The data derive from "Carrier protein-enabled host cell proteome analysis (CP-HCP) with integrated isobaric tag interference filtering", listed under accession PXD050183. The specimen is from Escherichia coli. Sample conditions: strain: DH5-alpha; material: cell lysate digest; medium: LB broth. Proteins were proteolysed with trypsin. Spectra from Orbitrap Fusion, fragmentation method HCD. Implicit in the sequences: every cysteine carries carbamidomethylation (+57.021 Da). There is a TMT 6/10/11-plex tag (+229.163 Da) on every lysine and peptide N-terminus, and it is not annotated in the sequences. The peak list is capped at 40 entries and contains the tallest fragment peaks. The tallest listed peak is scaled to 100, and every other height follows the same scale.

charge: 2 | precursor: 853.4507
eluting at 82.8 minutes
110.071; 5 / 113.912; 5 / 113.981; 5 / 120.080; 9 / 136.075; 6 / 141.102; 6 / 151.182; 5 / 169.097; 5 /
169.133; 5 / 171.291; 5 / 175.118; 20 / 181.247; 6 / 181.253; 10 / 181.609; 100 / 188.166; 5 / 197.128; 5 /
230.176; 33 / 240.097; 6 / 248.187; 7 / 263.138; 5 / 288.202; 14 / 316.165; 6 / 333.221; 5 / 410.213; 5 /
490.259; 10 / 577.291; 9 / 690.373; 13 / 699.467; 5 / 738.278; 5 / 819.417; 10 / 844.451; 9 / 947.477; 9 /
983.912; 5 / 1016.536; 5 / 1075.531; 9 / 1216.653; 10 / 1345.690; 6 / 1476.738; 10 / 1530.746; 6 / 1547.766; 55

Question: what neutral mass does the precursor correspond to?
1704.887 Da = 2 × (m/z − 1.00728).

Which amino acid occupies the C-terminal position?
R = arginine.

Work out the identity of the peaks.
y1 at 175.118, y2 at 288.202, y8 at 1016.536, y10 at 1216.653, y11 at 1345.690, b2 at 490.259, b3 at 577.291, b4 at 690.373, b5 at 819.417, b6 at 947.477, b7 at 1075.531, a1 at 333.221, precursor-H2O^2+ at 844.451

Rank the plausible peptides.
MESIEQQLTELR
Estimated probability: 90%

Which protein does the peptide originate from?
DNA ligase (ligA, Q8XBL5), residues 1 to 12.

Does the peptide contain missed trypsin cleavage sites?
Missed cleavages: none.